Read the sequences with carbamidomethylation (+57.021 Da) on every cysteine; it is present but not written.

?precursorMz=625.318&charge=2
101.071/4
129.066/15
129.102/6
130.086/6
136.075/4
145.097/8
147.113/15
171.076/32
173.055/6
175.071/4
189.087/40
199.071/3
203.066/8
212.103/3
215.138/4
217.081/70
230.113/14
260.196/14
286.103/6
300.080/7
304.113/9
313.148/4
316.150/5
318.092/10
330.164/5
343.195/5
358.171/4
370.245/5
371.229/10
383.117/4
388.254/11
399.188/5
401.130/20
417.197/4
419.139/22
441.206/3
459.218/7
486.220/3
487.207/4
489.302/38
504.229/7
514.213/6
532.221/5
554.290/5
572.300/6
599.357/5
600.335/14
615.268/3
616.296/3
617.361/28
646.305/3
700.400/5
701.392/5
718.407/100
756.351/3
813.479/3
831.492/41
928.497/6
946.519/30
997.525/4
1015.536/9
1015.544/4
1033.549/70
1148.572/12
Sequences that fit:
1. TDSDLTQTQLK (confidence 0.99)
Chemical formula: C51H88N14O22
Interpreted peaks: 101.071 is immonium Q; 129.102 is y1-H2O; 130.086 is y1-NH3; 147.113 is y1; 175.071 is internal DS-CO; 189.087 is a2; 199.071 is b2-H2O; 203.066 is internal DS; 212.103 is internal TQ-H2O; 215.138 is internal LT; 217.081 is b2; 230.113 is internal TQ; 260.196 is y2; 286.103 is b3-H2O; 300.080 is internal DSD-H2O; 304.113 is b3; 316.150 is internal SDL; 318.092 is internal DSD; 330.164 is internal DLT; 343.195 is internal LTQ; 358.171 is internal QTQ; 370.245 is y3-H2O; 371.229 is y3-NH3; 388.254 is y3; 401.130 is b4-H2O; 417.197 is internal SDLT; 419.139 is b4; 459.218 is internal TQTQ; 489.302 is y4; 504.229 is a5; 514.213 is b5-H2O; 532.221 is b5; 600.335 is y5-NH3; 617.361 is y5; 700.400 is y6-H2O; 718.407 is y6; 813.479 is y7-H2O; 831.492 is y7; 946.519 is y8; 1015.544 is y9-H2O; 1033.549 is y9; 1148.572 is y10

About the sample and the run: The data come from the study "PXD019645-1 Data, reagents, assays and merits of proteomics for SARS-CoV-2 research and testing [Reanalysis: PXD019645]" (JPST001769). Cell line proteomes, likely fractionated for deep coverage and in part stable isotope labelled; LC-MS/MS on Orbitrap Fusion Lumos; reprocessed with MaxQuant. Protein cleavage by trypsin. Spectra were acquired on Orbitrap Fusion Lumos.